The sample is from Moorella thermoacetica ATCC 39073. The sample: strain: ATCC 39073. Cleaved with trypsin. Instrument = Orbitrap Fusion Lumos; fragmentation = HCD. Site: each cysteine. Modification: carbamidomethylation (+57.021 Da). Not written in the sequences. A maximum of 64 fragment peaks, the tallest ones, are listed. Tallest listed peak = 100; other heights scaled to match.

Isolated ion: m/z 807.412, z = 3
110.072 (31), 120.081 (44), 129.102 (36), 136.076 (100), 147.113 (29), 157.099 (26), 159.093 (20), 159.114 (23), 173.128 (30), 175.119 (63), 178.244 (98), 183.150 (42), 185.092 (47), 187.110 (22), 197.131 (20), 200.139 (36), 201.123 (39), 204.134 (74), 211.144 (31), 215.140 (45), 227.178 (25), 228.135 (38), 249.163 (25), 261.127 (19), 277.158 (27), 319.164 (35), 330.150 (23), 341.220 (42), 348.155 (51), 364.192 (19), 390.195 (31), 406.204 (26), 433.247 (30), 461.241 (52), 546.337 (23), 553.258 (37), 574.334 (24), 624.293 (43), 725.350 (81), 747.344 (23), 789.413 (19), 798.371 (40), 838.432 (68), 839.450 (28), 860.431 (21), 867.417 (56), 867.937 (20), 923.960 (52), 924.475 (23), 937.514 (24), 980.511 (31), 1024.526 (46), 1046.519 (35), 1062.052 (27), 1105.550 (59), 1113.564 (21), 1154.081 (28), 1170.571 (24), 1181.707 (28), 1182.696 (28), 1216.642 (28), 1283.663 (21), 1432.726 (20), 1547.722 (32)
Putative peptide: IPSYLLSVDTDGLSVLTAYADGK and a sodium ion in place of a proton (+21.982 Da), position not fixed by the fragments (high, 90%)
Fragment matches:
147.113,y1
204.134,y2
319.164,y3
390.195,y4
553.258,y5
624.293,y6
725.350,y7
838.432,y8
937.514,y9
1024.526,y10
1547.722,y15
867.417,y17^2+
923.960,y18^2+
980.511,y19^2+
1105.550,y21^2+
1154.081,y22^2+
211.144,b2
461.241,b4
574.334,b5
129.102,y1-H2O
187.110,y2-NH3
183.150,a2
433.247,a4
157.099,PS-CO internal
173.128,LS-CO internal
185.092,PS internal
197.131,LT-H2O internal
201.123,LS internal
215.140,LT internal
227.178,LL internal
249.163,YL-CO internal
277.158,YL internal
348.155,PSY internal
136.076,imm Y